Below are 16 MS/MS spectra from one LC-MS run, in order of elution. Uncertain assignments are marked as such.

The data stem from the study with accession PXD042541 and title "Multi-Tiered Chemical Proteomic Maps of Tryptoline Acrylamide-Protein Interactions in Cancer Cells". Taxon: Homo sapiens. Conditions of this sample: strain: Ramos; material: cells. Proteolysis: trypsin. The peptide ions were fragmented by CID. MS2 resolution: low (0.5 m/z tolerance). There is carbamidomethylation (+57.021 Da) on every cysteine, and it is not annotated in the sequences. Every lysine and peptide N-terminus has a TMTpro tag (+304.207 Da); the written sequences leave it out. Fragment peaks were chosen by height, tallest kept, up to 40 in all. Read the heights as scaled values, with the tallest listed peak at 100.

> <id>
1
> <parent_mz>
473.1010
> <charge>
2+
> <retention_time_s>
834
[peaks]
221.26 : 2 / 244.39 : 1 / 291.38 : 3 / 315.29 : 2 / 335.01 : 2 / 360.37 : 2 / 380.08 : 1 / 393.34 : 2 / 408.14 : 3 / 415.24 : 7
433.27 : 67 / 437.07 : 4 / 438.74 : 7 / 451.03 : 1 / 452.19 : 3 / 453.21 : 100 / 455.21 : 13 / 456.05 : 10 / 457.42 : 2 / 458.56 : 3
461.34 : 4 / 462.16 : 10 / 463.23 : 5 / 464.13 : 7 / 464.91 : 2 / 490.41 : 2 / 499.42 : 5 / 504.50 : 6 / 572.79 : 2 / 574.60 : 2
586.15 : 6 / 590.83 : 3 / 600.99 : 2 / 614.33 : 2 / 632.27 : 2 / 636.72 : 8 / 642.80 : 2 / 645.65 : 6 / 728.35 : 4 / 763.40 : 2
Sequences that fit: unknown

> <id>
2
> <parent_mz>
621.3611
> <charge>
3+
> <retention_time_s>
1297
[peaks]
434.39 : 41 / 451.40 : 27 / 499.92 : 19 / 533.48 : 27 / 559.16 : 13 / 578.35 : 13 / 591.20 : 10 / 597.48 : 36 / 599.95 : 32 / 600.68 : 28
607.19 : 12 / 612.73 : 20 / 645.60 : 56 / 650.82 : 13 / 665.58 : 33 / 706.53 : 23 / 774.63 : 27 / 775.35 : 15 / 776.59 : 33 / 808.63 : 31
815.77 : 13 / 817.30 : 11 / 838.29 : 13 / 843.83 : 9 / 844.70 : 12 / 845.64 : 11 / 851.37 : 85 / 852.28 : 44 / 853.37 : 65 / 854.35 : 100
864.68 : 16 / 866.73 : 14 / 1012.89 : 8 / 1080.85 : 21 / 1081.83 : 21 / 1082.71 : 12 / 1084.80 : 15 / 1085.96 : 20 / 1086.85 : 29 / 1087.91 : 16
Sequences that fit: unknown

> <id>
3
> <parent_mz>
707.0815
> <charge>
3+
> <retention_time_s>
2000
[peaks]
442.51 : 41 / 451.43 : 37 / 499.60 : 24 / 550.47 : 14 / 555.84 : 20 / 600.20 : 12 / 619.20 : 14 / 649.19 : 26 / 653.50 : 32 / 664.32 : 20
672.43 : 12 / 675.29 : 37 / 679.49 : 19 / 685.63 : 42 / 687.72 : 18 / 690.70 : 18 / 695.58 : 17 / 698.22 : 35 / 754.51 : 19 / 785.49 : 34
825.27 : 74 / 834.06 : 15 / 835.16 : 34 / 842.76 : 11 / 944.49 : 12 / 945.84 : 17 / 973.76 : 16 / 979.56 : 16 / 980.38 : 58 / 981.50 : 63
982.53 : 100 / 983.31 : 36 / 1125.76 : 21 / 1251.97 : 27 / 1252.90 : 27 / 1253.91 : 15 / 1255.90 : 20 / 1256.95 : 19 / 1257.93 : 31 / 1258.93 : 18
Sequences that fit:
* MKEINSEEVK | 90%
Ion assignments:
  451.43 y1
  499.60 b3^2+
  550.47 y2
  555.84 b4^2+
  679.49 y3
  785.49 b8^2+
  835.16 b9^2+
  842.76 y9^2+
  979.56 b3-H2O
  1251.97 y8
  1252.90 y8 iso1

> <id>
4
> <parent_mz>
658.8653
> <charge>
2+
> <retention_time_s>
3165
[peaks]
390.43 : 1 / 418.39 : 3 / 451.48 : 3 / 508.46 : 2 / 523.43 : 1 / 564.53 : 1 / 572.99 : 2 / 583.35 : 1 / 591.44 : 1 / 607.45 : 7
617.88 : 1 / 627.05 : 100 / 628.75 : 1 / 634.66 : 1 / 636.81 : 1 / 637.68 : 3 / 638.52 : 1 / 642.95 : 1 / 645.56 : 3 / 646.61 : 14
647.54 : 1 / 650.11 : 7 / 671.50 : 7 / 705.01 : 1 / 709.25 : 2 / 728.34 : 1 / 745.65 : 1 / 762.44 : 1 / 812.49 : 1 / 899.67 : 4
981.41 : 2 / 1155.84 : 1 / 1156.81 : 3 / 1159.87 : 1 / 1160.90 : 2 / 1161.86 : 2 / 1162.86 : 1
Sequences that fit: unknown

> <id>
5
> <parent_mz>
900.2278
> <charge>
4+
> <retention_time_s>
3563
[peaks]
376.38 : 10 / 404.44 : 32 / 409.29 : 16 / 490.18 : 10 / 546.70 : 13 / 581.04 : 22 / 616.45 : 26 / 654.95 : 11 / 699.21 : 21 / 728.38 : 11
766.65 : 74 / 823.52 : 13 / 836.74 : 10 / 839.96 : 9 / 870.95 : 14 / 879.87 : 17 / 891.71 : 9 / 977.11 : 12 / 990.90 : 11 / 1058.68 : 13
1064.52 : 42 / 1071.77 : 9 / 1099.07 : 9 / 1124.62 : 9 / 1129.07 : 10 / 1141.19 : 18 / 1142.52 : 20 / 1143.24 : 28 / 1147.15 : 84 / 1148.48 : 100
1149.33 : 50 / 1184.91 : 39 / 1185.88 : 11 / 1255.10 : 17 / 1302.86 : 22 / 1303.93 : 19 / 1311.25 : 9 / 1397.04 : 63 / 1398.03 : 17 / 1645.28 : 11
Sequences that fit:
* KQLISEKPSQEDGNTTEEFDSFR | 65%
Ion assignments:
  409.29 y3
  490.18 b3^2+
  546.70 b4^2+
  823.52 b14^3+
  836.74 y19^3+
  870.95 b7^2+
  1148.48 b12^2+

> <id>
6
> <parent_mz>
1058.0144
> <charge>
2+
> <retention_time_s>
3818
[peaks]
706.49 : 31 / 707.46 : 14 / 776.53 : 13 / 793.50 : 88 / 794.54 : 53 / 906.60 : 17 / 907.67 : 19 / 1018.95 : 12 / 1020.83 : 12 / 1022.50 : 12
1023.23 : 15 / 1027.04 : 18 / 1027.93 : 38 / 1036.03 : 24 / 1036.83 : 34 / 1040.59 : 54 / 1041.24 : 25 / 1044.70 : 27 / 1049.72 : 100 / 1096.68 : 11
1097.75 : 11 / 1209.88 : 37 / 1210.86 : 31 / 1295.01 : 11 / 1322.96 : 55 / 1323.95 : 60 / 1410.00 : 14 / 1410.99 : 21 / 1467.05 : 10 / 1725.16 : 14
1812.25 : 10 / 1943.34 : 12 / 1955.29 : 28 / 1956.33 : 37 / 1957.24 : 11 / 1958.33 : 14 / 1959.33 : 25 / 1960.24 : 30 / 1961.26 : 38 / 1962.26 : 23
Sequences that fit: unknown

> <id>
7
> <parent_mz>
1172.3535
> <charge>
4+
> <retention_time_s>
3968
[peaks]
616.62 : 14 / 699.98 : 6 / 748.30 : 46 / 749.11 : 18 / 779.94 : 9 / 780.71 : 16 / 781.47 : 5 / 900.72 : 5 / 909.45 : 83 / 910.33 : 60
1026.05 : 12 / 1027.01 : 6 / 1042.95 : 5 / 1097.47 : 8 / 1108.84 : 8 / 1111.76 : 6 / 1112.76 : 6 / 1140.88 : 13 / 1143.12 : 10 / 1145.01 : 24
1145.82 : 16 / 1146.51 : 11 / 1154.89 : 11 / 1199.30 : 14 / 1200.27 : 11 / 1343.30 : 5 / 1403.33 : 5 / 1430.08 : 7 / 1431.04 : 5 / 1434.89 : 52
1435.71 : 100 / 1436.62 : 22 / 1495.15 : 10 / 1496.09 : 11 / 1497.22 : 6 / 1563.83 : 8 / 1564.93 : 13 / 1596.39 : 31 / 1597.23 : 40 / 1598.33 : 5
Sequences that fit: none found

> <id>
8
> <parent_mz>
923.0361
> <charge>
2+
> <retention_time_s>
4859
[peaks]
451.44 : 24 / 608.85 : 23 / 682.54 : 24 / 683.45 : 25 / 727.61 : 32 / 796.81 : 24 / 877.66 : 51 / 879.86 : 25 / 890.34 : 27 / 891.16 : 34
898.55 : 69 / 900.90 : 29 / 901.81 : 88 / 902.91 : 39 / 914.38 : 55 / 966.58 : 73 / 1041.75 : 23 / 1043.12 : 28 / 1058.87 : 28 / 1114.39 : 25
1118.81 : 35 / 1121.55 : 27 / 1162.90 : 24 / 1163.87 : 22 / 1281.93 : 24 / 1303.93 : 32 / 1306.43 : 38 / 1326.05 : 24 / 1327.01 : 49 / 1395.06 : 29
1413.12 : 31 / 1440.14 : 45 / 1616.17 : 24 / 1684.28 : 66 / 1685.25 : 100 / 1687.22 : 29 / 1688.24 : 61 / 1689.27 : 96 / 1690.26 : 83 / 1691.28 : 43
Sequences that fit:
* TEDNLQIYLK | 45%
Ion assignments:
  451.44 y1
  727.61 y3
  877.66 b5
  914.38 precursor-H2O^2+
  1118.81 b7
  1281.93 b8
  1395.06 b9
  1440.14 y9

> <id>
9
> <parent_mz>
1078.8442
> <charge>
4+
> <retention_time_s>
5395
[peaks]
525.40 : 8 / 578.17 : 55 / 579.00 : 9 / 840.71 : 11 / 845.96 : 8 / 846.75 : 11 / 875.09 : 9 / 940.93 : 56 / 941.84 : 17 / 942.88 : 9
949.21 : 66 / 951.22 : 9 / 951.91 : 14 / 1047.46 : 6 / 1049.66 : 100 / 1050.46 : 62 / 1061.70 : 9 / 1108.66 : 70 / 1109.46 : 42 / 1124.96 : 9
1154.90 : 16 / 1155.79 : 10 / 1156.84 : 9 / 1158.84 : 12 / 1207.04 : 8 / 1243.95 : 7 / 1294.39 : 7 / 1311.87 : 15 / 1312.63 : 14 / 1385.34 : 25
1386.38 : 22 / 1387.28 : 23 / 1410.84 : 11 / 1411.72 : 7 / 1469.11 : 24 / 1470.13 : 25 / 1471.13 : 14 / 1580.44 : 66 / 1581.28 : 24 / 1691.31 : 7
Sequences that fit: none found

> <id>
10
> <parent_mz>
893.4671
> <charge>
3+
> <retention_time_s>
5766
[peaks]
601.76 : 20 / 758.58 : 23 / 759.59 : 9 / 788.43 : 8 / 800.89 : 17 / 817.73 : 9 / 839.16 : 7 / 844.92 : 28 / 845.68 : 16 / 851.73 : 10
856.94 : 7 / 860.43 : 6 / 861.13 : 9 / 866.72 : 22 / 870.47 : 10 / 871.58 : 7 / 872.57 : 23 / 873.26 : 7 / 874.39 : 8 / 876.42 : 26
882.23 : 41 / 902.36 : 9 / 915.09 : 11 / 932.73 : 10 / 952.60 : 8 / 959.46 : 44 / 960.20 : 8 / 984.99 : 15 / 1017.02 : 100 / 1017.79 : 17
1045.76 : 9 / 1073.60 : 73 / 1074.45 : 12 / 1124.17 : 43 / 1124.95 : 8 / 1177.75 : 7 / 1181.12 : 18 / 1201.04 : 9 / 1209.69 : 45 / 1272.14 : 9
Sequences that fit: unknown

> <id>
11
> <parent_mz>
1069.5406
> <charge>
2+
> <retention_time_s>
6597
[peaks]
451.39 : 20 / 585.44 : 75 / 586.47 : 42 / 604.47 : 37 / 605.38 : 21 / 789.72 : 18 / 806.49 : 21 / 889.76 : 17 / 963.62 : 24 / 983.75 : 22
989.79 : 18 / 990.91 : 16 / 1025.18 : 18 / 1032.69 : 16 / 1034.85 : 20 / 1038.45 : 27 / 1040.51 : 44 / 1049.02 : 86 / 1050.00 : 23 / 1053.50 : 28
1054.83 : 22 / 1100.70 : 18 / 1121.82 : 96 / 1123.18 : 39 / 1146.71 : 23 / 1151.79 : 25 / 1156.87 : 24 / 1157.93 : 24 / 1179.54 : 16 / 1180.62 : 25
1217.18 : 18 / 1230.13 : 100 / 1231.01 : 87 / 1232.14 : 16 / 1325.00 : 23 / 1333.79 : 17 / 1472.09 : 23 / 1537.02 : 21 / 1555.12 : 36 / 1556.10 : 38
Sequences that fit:
* WISDYADSVPDPEALR | 50%
Ion assignments:
  585.44 y5
  604.47 b2
  806.49 b4
  983.75 y9
  1040.51 b6

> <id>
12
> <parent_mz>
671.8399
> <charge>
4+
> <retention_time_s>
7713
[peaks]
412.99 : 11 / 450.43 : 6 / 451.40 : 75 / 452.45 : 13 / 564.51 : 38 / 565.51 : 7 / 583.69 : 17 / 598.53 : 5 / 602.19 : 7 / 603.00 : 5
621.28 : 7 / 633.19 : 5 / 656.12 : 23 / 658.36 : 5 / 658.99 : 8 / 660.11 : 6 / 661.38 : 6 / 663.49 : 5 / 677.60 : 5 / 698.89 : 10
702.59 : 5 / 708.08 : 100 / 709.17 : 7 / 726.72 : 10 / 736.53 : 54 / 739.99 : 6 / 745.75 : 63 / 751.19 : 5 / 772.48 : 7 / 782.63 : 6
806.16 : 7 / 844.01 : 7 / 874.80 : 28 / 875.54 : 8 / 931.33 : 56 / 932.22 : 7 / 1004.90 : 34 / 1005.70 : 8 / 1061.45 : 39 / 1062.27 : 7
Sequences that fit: no peptide assigned

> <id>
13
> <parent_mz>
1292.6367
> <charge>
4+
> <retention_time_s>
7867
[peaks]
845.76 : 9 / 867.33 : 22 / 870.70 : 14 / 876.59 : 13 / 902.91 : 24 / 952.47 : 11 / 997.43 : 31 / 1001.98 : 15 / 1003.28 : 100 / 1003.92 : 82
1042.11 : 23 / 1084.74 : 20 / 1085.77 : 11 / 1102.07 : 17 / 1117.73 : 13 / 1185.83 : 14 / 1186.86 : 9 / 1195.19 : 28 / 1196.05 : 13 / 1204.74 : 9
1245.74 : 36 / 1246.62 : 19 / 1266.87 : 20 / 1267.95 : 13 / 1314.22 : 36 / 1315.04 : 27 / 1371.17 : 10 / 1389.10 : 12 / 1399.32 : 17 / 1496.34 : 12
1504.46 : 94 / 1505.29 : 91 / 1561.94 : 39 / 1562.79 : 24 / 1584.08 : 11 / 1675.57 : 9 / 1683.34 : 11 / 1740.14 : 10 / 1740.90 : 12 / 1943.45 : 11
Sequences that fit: no confident match

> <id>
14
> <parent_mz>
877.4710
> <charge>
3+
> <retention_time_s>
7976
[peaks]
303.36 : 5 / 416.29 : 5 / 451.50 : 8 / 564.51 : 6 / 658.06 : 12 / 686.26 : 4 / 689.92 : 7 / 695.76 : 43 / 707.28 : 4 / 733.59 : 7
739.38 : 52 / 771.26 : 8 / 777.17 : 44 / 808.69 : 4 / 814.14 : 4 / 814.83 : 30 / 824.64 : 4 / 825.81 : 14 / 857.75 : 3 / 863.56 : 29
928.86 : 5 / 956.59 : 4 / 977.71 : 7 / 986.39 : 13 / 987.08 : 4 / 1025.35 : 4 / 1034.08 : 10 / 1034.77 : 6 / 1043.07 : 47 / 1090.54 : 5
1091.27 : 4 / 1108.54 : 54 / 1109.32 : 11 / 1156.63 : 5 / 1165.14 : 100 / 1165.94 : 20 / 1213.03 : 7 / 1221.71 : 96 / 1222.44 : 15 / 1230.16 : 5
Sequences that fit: unassigned

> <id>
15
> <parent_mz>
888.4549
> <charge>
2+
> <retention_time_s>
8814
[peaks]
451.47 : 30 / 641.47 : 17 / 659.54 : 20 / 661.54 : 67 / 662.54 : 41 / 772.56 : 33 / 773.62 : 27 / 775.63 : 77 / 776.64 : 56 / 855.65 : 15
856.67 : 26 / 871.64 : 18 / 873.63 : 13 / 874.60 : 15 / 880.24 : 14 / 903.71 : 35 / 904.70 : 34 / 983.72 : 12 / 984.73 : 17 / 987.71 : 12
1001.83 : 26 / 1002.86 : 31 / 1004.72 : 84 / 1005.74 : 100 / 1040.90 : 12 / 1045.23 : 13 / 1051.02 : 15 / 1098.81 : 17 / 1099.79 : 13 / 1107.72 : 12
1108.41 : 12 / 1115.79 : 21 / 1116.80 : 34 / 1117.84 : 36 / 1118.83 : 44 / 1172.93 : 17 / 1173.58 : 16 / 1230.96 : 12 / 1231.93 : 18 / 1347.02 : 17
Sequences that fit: none found

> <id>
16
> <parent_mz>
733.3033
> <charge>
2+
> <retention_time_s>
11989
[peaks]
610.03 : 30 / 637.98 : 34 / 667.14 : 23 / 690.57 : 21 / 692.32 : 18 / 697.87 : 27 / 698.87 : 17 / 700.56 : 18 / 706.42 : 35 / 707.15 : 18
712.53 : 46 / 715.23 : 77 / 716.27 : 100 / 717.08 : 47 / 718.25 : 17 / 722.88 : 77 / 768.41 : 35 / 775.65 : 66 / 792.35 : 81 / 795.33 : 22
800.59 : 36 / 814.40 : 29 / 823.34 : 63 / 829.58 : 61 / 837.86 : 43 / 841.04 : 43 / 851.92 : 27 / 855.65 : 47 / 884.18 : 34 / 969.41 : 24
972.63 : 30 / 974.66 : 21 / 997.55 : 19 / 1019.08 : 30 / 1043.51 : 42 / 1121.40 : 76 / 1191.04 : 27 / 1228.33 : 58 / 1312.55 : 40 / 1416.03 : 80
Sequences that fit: none found